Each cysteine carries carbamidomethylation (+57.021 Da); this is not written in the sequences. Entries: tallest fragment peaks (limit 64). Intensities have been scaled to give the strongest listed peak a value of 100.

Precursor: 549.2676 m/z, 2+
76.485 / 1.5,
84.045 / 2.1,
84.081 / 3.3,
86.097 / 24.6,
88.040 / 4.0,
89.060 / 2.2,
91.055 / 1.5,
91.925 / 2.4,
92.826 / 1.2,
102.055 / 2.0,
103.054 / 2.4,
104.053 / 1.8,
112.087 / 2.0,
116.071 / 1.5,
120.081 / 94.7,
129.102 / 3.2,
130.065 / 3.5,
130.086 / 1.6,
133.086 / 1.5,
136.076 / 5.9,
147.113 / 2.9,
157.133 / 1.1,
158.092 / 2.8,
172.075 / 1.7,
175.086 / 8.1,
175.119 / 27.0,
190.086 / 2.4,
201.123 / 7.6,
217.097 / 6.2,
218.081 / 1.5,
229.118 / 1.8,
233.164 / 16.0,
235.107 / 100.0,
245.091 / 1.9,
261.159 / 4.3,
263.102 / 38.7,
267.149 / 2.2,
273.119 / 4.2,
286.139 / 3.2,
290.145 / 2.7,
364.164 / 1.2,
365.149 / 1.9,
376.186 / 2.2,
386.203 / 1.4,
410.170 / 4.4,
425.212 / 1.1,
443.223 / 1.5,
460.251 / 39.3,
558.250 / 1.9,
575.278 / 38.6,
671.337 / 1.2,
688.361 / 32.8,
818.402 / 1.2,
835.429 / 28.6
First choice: DFFLDGLDR
How sure: 0.99
Not ruled out: n/a
Error: +1.6 ppm | Intensity explained: 88% | Species: Acetivibrio thermocellus | Observed mass: 1096.521 Da
Labelled peaks: 235.107: a2; 120.081: imm. F; 460.251: y4; 263.102: b2; 575.278: y5; 688.361: y6; 835.429: y7; 175.119: y1; 86.097: imm. L/I; 233.164: int(FL-CO); 201.123: int(LD-CO); 410.170: b3; 261.159: int(FL); 273.119: y2-NH3; 88.040: a1; 286.139: int(LDG); 158.092: y1-NH3; 290.145: y2; 376.186: int(FLD); 112.087: imm. R-NH3; 558.250: y5-NH3; 245.091: b2-H2O; 229.118: int(LD); 443.223: y4-NH3; 386.203: y3-NH3; 818.402: y7-NH3; 671.337: y6-NH3

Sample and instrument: Sample details: organism: SEM1b microbial consortium (Ruminiclostridium thermocellum, Coprothermobacter proteolyticus, Methanothermobacter thermautotrophicus and others); material: cells from culture; medium: spruce cellulose medium; time: 13 h. Protein cleavage by trypsin. MS instrument: Q Exactive | fragmentation: HCD.